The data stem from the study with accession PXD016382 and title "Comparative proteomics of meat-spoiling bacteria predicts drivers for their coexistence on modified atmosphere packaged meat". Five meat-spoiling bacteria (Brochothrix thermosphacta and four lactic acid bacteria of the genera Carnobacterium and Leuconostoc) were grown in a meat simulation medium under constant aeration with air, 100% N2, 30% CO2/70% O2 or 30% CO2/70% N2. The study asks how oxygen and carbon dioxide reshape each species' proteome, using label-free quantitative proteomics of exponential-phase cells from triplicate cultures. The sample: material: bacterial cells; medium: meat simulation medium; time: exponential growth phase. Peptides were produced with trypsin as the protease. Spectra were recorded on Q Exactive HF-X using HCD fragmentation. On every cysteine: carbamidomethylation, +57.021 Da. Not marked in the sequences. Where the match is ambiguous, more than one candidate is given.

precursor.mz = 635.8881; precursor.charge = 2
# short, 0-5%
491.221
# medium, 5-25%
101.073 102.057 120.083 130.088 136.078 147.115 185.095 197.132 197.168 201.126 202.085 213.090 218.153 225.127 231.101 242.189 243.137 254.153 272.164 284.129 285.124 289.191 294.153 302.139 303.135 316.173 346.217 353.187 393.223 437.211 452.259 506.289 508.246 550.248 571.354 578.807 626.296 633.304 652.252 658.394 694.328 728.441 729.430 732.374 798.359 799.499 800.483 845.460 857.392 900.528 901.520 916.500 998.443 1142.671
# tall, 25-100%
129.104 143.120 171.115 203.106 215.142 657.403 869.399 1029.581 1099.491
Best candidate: KILAIVASNGER (90%)
Modifications: none | Error: +16.6 ppm | Cleavages seen: 6 of 11 | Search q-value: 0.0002 | Taxon: Brochothrix thermosphacta | Precursor neutral mass: 1269.762 Da
What each peak is: 102.057 [Imm-E], 242.189 [b2], 506.289 [y10-H2O++], 633.304 [y6], 732.374 [y7], 845.460 [y8], 916.500 [y9], 1029.581 [y10], 1142.671 [y11]